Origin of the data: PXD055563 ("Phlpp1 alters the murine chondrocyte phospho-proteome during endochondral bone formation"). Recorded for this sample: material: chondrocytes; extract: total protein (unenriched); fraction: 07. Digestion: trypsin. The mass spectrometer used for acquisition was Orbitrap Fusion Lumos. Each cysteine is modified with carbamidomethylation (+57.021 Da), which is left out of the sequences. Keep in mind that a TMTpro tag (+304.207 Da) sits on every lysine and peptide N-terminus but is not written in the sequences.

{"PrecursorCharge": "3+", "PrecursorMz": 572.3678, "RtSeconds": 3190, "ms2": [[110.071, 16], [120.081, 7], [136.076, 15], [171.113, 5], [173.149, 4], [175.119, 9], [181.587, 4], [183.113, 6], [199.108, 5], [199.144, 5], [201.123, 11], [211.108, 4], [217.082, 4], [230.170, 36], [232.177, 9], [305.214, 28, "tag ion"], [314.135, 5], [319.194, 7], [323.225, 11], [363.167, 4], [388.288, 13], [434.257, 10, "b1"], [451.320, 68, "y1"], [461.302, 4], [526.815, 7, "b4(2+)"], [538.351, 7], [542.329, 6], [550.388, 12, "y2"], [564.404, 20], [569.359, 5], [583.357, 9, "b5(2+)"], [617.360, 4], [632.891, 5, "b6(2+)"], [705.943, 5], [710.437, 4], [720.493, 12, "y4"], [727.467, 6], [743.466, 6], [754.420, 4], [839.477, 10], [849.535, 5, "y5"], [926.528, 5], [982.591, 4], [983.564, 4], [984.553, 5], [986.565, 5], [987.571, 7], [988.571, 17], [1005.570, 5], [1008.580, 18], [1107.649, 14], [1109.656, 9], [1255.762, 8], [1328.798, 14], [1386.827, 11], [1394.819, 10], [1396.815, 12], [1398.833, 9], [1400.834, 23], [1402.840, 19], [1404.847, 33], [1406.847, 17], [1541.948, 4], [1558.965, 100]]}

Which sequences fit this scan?
1) EKEGIVK (prob. 0.99)

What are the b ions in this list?
b1, b4, b5 and b6.

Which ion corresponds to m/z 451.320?
Assignment for m/z 451.320: y1, i.e. the last residue (K), charge 1+.